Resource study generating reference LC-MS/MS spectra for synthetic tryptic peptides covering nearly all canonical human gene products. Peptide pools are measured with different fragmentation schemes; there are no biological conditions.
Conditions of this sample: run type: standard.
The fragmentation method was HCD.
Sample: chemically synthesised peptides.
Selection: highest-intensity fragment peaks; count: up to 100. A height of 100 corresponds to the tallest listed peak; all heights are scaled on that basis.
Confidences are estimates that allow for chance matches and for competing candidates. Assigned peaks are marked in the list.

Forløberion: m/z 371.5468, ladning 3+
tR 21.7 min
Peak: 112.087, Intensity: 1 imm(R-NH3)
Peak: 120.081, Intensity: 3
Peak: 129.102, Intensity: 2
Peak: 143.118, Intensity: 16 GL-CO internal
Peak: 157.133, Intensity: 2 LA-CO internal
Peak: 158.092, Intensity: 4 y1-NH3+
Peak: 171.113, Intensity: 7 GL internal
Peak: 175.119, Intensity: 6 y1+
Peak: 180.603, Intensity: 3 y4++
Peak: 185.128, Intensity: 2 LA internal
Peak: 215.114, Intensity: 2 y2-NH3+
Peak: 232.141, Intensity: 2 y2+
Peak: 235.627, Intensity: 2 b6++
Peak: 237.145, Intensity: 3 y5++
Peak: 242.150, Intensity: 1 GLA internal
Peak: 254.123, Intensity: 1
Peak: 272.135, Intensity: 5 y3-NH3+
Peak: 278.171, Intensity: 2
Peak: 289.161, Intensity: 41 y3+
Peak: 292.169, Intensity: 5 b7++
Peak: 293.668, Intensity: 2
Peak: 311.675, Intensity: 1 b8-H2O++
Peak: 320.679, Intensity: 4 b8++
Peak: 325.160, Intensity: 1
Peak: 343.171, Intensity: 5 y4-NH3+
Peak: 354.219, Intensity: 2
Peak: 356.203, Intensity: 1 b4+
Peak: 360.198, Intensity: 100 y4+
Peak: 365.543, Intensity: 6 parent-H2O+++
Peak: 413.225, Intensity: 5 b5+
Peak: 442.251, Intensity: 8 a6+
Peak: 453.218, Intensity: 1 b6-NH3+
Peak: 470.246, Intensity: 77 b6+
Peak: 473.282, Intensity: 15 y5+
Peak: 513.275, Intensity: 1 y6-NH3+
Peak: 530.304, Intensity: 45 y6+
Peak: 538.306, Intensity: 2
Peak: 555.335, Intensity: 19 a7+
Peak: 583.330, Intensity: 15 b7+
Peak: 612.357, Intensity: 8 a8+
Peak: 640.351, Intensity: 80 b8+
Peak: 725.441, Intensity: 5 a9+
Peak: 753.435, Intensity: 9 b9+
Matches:
1. RGAAGGLGLAGGR: 0.99
Modified residues: none
Chemical formula: C45H81N19O14
Precursor error: -2.2 ppm
Intensity explained: 97%
Bonds covered: 9 of 12
Measured neutral mass: 1111.619 Da